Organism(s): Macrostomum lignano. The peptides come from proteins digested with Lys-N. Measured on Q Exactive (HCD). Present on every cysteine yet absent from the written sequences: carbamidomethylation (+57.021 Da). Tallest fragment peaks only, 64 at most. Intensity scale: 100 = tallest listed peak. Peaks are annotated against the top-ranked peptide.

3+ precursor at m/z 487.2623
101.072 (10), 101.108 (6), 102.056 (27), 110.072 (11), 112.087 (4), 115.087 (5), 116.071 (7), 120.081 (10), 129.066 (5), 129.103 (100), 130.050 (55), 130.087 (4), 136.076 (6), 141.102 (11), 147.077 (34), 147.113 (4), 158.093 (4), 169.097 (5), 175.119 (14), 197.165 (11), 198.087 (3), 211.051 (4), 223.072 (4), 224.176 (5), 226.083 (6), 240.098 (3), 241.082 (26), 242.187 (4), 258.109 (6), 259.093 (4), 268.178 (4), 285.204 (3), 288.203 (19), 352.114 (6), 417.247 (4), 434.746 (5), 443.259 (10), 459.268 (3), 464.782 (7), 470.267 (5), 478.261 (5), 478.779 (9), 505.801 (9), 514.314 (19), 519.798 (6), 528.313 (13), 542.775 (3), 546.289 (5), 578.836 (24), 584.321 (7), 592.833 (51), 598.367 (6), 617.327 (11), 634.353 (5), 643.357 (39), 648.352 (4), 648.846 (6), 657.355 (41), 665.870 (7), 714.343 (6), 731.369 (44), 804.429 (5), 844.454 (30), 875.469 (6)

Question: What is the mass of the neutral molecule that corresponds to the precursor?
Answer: M = (m/z − 1.00728) × 3 = 1458.765 Da.

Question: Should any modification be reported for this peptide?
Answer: No, there is none to report.

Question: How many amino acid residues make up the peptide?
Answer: Number of residues: 12.

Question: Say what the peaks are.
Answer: immonium Q 101.072; a1 101.108; immonium E 102.056; immonium R-NH3 112.087; y1-H2O 129.066; y1-NH3 130.050; y1 147.077; y2-H2O 258.109; y2-NH3 259.093; b2-NH3 268.178; b2 285.204; b7-NH3^2 434.746; b7^2 443.259; b8-NH3^2 470.267; b8^2 478.779; b9-NH3^2 519.798; b9^2 528.313; b10-NH3^2 584.321; b10^2 592.833; b5 598.367; b11-H2O^2 648.352; b11-NH3^2 648.846; b11^2 657.355; y6-NH3 714.343; y6 731.369

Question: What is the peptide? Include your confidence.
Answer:
  KRLAEMRAVEEQ: 99%

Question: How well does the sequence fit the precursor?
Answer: The calculated m/z comes out at 487.2610, for an error of +2.6 ppm.

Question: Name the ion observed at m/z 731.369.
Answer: m/z 731.369: y6, the last 6 residues (RAVEEQ), charge 1+.

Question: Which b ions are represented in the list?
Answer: b2, b5, b7, b8, b9, b10 and b11.